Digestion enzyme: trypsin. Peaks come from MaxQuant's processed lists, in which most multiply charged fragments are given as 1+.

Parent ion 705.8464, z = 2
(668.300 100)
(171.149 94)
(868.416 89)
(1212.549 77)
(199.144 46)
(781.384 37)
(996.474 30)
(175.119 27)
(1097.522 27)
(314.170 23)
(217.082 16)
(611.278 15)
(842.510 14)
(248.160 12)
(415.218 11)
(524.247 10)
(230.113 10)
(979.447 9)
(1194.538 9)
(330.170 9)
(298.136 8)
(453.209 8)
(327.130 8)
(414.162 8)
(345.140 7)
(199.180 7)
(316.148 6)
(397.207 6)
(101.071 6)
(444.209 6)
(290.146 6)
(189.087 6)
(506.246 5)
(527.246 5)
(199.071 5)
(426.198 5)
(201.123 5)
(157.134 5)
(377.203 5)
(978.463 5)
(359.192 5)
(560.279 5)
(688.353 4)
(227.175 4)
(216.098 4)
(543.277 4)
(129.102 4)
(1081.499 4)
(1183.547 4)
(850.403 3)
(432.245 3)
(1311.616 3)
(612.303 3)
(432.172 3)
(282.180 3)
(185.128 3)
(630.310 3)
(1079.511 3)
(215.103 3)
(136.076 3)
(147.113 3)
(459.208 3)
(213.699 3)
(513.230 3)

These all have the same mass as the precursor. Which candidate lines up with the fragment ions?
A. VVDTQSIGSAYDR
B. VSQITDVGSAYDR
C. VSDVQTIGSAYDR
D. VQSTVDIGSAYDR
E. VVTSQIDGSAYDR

A
Matched b and y ions per candidate: 17 for A, 7 for B, 9 for C, 10 for D and 9 for E.

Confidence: secure, 99%
Fragment matches:
- 668.300: y6
- 171.149: a2
- 868.416: y8
- 1212.549: y11
- 199.144: b2
- 781.384: y7
- 996.474: y9
- 175.119: y1
- 1097.522: y10
- 314.170: b3
- 217.082: int. DT
- 611.278: y5
- 415.218: b4
- 524.247: y4
- 230.113: int. TQ
- 979.447: y9-17
- 1194.538: y11-18
- 453.209: y3
- 327.130: int. DTQ-18
- 345.140: int. DTQ
- 316.148: int. VDT
- 397.207: b4-18
- 101.071: immonium Q
- 444.209: int. VDTQ
- 290.146: y2
- 189.087: int. DT-28
- 199.071: int. DT-18
- 426.198: y8-17^2
- 201.123: int. SI
- 978.463: y9-18
- 216.098: int. QS
- 543.277: b5
- 850.403: y8-18
- 1311.616: y12
- 612.303: b6-18
- 432.172: int. DTQS
- 630.310: b6
- 1079.511: y10-18
- 215.103: int. VD
- 136.076: immonium Y